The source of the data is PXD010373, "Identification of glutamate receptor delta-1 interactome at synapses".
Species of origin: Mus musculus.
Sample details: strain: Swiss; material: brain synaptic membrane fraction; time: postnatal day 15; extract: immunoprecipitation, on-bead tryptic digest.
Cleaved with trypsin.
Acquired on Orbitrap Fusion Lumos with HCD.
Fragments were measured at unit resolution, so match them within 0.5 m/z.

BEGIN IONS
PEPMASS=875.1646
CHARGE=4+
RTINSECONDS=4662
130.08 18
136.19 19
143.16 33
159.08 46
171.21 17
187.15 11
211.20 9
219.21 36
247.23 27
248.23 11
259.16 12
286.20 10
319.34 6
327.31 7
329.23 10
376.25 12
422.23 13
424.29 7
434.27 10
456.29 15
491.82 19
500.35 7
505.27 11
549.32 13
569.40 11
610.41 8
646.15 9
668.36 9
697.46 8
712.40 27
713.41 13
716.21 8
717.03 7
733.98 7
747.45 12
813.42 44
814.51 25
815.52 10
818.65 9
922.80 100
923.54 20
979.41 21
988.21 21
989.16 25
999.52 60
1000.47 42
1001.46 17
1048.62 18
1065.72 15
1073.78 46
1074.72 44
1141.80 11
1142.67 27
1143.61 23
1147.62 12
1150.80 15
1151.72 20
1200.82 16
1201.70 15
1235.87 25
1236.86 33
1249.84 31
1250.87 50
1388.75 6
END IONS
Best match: KNHEEEM[+15.9949]NALRGQVGGEINVEM[+15.9949]DAAPGVDLSR, 90%
Mods: oxidation on M7 and oxidation on M22; Elemental formula: C142H233N45O54S2; Calculated monoisotopic mass: 3496.6311 Da; Precursor mass error: -0.5 ppm; Bonds covered: 6 of 31; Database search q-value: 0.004; Residues whose order the peaks leave open: K1-N8, A9-R11, G12-V14, G15-E21, D23-P26, G27-R32
Fragment matches: 646.15 -> y6, 923.54 -> y18^2+, 1065.72 -> y21^2+, 1147.62 -> y11, 1235.87 -> y24^2+, 1249.84 -> b22^2+